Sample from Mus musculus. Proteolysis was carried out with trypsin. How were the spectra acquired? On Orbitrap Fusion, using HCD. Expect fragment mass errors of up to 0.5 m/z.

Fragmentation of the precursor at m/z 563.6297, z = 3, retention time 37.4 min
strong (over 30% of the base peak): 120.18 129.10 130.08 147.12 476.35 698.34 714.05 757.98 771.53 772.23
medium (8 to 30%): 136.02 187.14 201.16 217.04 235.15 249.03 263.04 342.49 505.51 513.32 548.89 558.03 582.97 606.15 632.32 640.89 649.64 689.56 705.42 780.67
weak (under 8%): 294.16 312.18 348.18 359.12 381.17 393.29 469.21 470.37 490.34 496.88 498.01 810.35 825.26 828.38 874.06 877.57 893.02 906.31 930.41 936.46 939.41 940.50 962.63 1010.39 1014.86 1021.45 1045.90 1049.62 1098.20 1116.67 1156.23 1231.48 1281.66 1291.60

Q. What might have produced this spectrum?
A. FDYVGRTARELSFK (prob. 99%)

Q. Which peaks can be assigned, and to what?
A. 120.18 (F immonium), 129.10 (y1-H2O), 136.02 (Y immonium), 147.12 (y1), 235.15 (a2), 263.04 (b2), 294.16 (y2), 381.17 (y3), 476.35 (y8++), 558.03 (p-H2O+++), 582.97 (y10++), 632.32 (y11++), 689.56 (b12-H2O++), 698.34 (b12++), 714.05 (y12++), 771.53 (y13++), 772.23 (b13++), 1291.60 (b11-NH3)

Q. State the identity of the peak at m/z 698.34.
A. m/z 698.34, ion b12++, the first 12 residues (FDYVGRTARELS), charge 2+.

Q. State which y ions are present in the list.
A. y1, y2, y3, y8, y10, y11, y12 and y13.

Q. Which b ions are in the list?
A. b2, b12 and b13.